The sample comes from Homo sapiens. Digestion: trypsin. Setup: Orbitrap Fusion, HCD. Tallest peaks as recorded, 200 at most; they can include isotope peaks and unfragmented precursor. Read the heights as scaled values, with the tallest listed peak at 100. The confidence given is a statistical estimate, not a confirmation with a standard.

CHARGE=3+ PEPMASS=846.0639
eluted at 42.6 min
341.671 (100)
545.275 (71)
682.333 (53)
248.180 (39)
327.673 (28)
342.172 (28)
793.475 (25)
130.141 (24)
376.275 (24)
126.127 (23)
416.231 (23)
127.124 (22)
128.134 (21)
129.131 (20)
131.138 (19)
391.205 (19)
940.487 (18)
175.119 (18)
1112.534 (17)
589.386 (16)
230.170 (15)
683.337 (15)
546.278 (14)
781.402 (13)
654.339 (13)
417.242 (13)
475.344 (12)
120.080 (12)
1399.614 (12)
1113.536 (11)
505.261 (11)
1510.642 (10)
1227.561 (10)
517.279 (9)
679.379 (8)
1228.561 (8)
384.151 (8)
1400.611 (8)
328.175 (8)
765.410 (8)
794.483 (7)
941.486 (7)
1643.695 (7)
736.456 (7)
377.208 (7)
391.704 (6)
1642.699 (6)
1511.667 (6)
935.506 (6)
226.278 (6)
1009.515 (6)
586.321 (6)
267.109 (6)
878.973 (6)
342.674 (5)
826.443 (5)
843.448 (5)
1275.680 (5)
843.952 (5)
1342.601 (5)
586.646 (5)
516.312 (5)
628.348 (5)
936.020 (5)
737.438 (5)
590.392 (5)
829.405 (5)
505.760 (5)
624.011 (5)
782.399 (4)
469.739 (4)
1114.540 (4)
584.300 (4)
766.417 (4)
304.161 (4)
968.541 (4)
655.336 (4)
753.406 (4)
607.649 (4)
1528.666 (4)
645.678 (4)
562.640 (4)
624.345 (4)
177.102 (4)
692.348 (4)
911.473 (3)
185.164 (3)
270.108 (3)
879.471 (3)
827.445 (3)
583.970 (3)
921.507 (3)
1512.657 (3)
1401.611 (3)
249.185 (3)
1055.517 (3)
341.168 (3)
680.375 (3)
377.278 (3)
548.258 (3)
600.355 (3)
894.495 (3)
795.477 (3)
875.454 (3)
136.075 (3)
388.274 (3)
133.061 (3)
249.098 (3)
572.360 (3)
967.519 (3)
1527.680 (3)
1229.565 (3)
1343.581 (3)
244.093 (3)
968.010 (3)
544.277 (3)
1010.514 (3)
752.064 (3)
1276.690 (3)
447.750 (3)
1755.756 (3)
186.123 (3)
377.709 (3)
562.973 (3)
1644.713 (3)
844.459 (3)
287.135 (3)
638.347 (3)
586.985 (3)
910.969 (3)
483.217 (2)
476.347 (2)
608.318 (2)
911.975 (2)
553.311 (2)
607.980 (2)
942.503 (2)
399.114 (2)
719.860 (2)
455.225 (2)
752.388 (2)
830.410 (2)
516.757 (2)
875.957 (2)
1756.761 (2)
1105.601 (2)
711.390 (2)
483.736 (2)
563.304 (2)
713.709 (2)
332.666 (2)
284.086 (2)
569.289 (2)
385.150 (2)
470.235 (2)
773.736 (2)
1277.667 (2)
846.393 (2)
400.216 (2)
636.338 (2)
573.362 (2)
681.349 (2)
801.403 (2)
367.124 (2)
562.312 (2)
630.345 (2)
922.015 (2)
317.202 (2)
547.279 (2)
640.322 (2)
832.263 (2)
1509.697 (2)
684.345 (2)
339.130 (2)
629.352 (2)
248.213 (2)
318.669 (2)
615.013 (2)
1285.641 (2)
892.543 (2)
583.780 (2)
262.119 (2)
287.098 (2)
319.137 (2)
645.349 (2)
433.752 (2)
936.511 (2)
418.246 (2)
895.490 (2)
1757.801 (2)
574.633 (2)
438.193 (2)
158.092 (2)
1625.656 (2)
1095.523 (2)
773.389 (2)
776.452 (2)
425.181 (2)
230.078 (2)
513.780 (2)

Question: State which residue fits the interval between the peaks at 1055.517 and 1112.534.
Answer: The interval measures 57.017 and matches glycine (G), residue mass 57.021.

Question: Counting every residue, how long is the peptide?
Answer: Peptide length = 20 residues.

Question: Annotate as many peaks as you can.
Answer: 175.119 -> y1 +R | 304.161 -> y2 +E | 417.242 -> y3 +I | 516.312 -> y4 +V | 679.379 -> y5 +Y | 826.443 -> y6 +F | 940.487 -> y7 +N | 1055.517 -> y8 +D | 1112.534 -> y9 +G | 1227.561 -> y10 +D | 1342.601 -> y11 +D | 1399.614 -> y12 +G | 1527.680 -> y13 +Q | 1642.699 -> y14 +D | 1755.756 -> y15 +I | 416.231 -> b2 +[TMT6plex]-AD | 545.275 -> b3 +E | 682.333 -> b4 +H | 341.671 -> b4++ | 781.402 -> b5 +V | 391.205 -> b5++ | 894.495 -> b6 +I | 447.750 -> b6++ | 1009.515 -> b7 +D | 505.261 -> b7++ | 569.289 -> b8++ +Q | 158.092 -> y1-NH3 | 287.135 -> y2-NH3 | 400.216 -> y3-NH3 | 1095.523 -> y9-NH3 | 548.258 -> y9-NH3++ | 1510.642 -> y13-NH3 | 1625.656 -> y14-NH3 | 332.666 -> b4-H2O++ | 517.279 -> a3 | 654.339 -> a4 | 753.406 -> a5 | 230.078 -> internal-DN | 244.093 -> internal-DQ | 249.098 -> internal-EH-H2O | 262.119 -> internal-NF | 267.109 -> internal-EH | 287.098 -> internal-GDN | 425.181 -> internal-NFY | 120.080 -> immonium F | 136.075 -> immonium Y | 230.170 -> intact tag | 126.127 -> reporter ion | 127.124 -> reporter ion | 128.134 -> reporter ion | 129.131 -> reporter ion | 130.141 -> reporter ion | 131.138 -> reporter ion | 342.172 -> b4++ M+1 | 342.674 -> b4++ M+2 | 391.704 -> b5++ M+1 | 418.246 -> y3 M+1 | 505.760 -> b7++ M+1 | 546.278 -> b3 M+1 | 547.279 -> b3 M+2 | 683.337 -> b4 M+1 | 684.345 -> b4 M+2 | 782.399 -> b5 M+1 | 827.445 -> y6 M+1 | 895.490 -> b6 M+1 | 941.486 -> y7 M+1 | 1010.514 -> b7 M+1 | 1113.536 -> y9 M+1 | 1114.540 -> y9 M+2 | 1228.561 -> y10 M+1 | 1229.565 -> y10 M+2 | 1400.611 -> y12 M+1 | 1401.611 -> y12 M+2 | 1643.695 -> y14 M+1 | 1756.761 -> y15 M+1

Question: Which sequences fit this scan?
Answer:
1. [TMT6plex]-ADEHVIDQGDDGDNFYVIER (0.99)

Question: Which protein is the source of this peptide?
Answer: cAMP-dependent protein kinase type II-alpha regulatory subunit (PRKAR2A, P13861), residues 162 to 181.

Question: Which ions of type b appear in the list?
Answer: b2, b3, b4, b5, b6, b7 and b8.

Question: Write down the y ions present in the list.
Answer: y1, y2, y3, y4, y5, y6, y7, y8, y9, y10, y11, y12, y13, y14 and y15.

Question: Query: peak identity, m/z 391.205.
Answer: mz=391.205; ion=b5++; description=the first 5 residues (ADEHV), charge 2+